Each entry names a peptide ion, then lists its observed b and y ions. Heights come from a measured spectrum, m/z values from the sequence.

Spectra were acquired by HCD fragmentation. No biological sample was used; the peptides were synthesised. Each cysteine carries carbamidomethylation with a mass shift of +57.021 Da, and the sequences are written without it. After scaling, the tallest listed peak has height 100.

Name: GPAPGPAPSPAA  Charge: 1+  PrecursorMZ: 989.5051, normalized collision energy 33
155.08 29 b2
226.12 27 b3
258.14 88 y3
323.17 55 b4
345.18 10 y4
380.19 31 b5
442.23 79 y5
477.25 82 b6
513.27 45 y6
548.28 100 b7
610.32 28 y7
645.34 7 b8
667.34 24 y8
732.37 36 b9
764.39 88 y9
829.42 14 b10
835.43 32 y10
900.46 17 b11
932.48 25 y11

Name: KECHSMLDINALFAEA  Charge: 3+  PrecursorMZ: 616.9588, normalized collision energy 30
219.10 5 y2
258.14 1 b2
290.13 5 y3
437.20 2 y4
443.70 1 b7++
501.21 4 b8++
550.29 1 y5
555.23 1 b4
557.75 6 b9++
614.78 25 b10++
642.27 3 b5
650.29 100 b11++
706.84 58 b12++
773.31 1 b6
780.37 20 b13++
815.89 10 b14++
880.41 1 b15++
886.39 1 b7
1001.42 2 b8
1114.50 1 b9
1228.54 1 b10
1299.58 2 b11
1412.67 1 b12

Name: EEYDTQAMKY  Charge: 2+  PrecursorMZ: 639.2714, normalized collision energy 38
182.08 16 y1
259.09 35 b2
310.18 100 y2
441.22 28 y3
512.25 24 y4
537.18 2 b4
638.23 1 b5
640.31 7 y5
741.36 17 y6
856.39 18 y7
1019.45 10 y8

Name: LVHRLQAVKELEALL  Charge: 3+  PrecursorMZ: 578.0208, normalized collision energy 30
132.10 89 y1
213.16 18 b2
245.19 36 y2
253.66 3 b4++
350.22 9 b3
374.23 10 b6++
409.75 9 b7++
459.29 8 b8++
506.32 8 b4
523.34 6 b9++
587.86 24 b10++
619.40 6 b5
644.40 24 b11++
691.92 3 y12++
708.92 27 b12++
744.44 100 b13++
747.46 19 b6
760.45 29 y13++
800.98 26 b14++
809.99 5 y14++
815.49 3 y7
818.50 13 b7
917.57 52 b8
985.59 2 y9
1045.66 5 b9
1174.71 2 b10

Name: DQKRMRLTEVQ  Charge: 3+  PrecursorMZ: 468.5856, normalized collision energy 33
147.08 55 y1
244.09 2 b2
246.14 3 y2
264.65 1 b4++
330.17 1 b5++
408.22 2 b6++
464.76 1 b7++
515.28 4 b8++
516.78 1 y8++
528.29 1 b4
579.81 100 b9++
589.32 1 y5
629.34 18 b10++